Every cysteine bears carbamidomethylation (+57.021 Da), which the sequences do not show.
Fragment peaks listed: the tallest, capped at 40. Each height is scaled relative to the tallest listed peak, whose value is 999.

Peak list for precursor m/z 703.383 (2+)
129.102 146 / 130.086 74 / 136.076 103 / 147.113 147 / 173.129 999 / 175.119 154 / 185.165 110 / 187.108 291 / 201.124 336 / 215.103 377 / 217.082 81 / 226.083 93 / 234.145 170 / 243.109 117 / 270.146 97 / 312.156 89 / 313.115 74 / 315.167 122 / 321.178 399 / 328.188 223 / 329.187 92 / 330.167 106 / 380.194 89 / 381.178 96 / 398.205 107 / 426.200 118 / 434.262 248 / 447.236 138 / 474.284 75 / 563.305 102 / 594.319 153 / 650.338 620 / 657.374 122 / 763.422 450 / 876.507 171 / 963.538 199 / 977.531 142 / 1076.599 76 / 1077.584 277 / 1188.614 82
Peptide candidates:
* SLQNSLISEISSK	high
Mods: none | Monoisotopic mass: 1404.7460 Da | Matched intensity: 69% | Backbone bonds with an ion: 11 of 12 | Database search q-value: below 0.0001 | Organism: Fusobacterium nucleatum | Observed mass: 1404.751 Da | Residues whose order the peaks leave open: S1-L2
Annotated peaks: [(173.129, "a2"), (650.338, "y6"), (763.422, "y7"), (321.178, "y3"), (201.124, "b2"), (1077.584, "y10"), (434.262, "y4"), (963.538, "y9"), (876.507, "y8"), (234.145, "y2"), (594.319, "y11-H2O^2"), (147.113, "y1"), (129.102, "y1-H2O"), (315.167, "int NSL"), (426.200, "b4-NH3"), (243.109, "int QN"), (330.167, "int ISE"), (563.305, "y5"), (329.187, "b3"), (312.156, "b3-NH3"), (1188.614, "y11-NH3"), (217.082, "int SE"), (130.086, "y1-NH3")]

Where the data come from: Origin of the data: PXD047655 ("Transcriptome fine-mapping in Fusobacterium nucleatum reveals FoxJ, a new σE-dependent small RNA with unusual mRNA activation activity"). Species of origin: Fusobacterium nucleatum subsp. nucleatum ATCC 23726. The sample: strain: ATCC 23726; material: cells; genome: NZ_CP028109.1. The digest was prepared with trypsin. These are HCD spectra acquired on Orbitrap Fusion.